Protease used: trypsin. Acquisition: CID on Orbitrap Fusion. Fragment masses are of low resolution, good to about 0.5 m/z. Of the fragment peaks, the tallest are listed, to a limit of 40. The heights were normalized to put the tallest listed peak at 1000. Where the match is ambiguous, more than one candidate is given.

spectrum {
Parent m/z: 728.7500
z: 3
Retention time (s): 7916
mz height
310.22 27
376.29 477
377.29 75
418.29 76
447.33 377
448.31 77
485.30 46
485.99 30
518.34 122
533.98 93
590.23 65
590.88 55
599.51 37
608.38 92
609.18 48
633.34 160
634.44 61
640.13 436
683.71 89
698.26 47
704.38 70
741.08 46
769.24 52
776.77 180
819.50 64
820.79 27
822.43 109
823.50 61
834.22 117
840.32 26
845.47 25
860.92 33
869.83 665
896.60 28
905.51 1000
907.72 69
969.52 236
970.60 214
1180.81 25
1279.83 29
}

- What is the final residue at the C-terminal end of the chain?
  It is lysine (K).

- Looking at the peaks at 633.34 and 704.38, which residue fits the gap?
  Difference 71.04, in line with alanine (A) (residue mass 71.04).

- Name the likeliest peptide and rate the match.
    [TMT6plex]-STPPPIFPLVSDADAAK[TMT6plex] | 0.99

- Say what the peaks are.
  376.29 → y1
377.29 → y1 13C
418.29 → b2
447.33 → y2
448.31 → y2 13C
518.34 → y3
533.98 → b8^2+
599.51 → y10-H2O^2+
608.38 → y10^2+
633.34 → y4
634.44 → y4 13C
640.13 → b10^2+
683.71 → b11^2+
704.38 → y5
741.08 → b12^2+
776.77 → b13^2+
819.50 → y6
822.43 → b6
823.50 → b6 13C
834.22 → b14^2+
869.83 → b15^2+
969.52 → b7

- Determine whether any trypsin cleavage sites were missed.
  Zero missed sites.

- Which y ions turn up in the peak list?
  y1, y2, y3, y4, y5, y6 and y10.

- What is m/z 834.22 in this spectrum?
  What appears at m/z 834.22 is b14^2+, namely the first 14 residues (STPPPIFPLVSDAD), charge 2+.